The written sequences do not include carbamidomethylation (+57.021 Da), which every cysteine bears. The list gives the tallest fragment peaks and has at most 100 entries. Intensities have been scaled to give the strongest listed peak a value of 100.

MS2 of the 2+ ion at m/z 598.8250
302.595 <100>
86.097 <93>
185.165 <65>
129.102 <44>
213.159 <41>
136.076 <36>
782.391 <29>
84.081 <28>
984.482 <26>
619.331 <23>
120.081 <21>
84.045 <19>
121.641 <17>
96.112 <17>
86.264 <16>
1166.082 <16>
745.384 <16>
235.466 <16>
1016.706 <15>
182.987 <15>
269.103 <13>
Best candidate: VLTTYEETLK, probable
PTMs: none
Chemical formula: C54H89N11O19
Calculated monoisotopic mass: 1195.6336 Da
Intensity explained: 61%
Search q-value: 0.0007
Source protein: Uncharacterized protein (ASPBRDRAFT_147034, A0A1L9UST2)
Protein positions: 167-176
Precursor neutral mass: 1195.635 Da
What each peak is:
ion	m/z
Imm-E-H2O	84.045
Imm-K-NH3	84.081
Imm-L/I	86.097
y1-H2O	129.102
Imm-Y	136.076
a2	185.165
b2	213.159
y5	619.331
y6	782.391
y8	984.482

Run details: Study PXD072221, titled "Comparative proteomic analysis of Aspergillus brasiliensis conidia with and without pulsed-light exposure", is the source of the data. Species: Aspergillus brasiliensis CBS 101740. Conditions of this sample: strain: CBS 101740; material: conidia; treatment: untreated control; dose: 0 J/cm2. The protein sample was treated with trypsin for digestion. Instrument: Q Exactive HF.